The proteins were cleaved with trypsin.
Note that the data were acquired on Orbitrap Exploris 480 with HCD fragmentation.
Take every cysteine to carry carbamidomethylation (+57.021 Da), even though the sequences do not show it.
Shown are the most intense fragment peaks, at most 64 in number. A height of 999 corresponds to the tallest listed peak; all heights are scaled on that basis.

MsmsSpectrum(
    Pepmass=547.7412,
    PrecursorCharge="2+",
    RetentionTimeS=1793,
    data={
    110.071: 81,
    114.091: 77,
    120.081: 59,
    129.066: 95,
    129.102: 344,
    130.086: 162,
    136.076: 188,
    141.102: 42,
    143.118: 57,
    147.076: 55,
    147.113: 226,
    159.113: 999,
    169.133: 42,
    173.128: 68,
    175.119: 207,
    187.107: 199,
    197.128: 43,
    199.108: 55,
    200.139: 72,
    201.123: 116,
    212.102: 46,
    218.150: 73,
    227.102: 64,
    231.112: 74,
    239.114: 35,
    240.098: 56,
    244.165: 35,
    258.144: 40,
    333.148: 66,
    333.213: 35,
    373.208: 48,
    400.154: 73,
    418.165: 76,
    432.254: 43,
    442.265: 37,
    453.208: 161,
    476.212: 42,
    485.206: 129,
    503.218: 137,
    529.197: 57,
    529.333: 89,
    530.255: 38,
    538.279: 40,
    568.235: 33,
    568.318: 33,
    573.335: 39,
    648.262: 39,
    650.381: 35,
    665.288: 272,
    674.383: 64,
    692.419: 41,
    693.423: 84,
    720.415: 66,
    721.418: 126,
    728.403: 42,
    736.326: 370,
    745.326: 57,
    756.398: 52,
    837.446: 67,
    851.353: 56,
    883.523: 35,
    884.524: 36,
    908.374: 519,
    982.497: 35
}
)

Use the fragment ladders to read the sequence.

With m/z 547.7412 and charge 2+, the precursor has a neutral mass of 1093.468 Da.

y series, reading in from the C-terminus, initial value water plus a proton (19.018):
y1 175.119: +156.101 = R
y3 453.208: +278.089 = a mass that would fit D + Y, or F + M, or M + M(+15.99)
y4 568.235: +115.027 = D
y5 665.288: +97.053 = P
y6 736.326: +71.038 = A
y7 851.353: +115.027 = D
y8 908.374: +57.021 = G
Between the last y ion and the whole peptide (MH+): 186.10 = a mass that would fit S + V

Sequence with mass gaps: <186.10>GDAPD<278.089>R.

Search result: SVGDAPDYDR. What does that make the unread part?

186.10 Da is SV, whose residues add up to 186.100.
278.089 Da is YD, whose residues add up to 278.090.
Whole peptide: calculated 1093.468 Da, measured 1093.468.

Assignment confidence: near certain
Peak annotations:
ion	m/z
immonium Y	136.076
a2	159.113
y1	175.119
b2	187.107
y5²⁺	333.148
y3	453.208
y4	568.235
y5-NH3	648.262
y5	665.288
y6	736.326
y7	851.353
y8	908.374